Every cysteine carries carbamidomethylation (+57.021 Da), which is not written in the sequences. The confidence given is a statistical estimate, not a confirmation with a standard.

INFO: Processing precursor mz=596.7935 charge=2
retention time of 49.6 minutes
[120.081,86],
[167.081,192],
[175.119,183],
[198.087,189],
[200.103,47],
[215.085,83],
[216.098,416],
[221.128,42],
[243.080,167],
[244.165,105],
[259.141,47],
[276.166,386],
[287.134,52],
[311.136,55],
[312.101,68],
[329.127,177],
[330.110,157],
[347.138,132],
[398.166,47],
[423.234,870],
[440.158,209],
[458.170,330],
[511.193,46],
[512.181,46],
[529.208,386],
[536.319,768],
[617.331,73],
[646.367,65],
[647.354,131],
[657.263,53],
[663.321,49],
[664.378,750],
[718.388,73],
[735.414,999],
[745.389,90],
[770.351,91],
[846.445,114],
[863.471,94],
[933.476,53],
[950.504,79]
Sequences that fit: {"(pyro)-QMSQAQLFTR": "99%"}
Modified residues: cyclisation to pyroglutamate on the N-terminus; Formula: C51H81N15O16S; Cleavages seen: 8 of 9; Protein: Acyl-coenzyme A thioesterase THEM4 (THEM4, Q5T1C6); Position in protein: 104-113; Species: Homo sapiens; Measured neutral mass: 1191.572 Da; Order not shown by the fragments: Q1-M2
Peak assignments: imm. F = 120.081, y1 = 175.119, internal-SQ-H2O = 198.087, internal-QA = 200.103, a2 = 215.085, internal-SQ = 216.098, b2 = 243.080, y2-NH3 = 259.141, y2 = 276.166, internal-SQA = 287.134, b3-H2O = 312.101, internal-MSQ-H2O = 329.127, b3 = 330.110, internal-MSQ = 347.138, y3 = 423.234, b4-H2O = 440.158, b4 = 458.170, b5-H2O = 511.193, b5-NH3 = 512.181, b5 = 529.208, y4 = 536.319, y5-H2O = 646.367, y5-NH3 = 647.354, b6 = 657.263, y5 = 664.378, y6-NH3 = 718.388, y6 = 735.414, b7 = 770.351, y7-NH3 = 846.445, y7 = 863.471, y8-NH3 = 933.476, y8 = 950.504

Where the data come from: Organism(s): Homo sapiens. How were the ions fragmented? By HCD.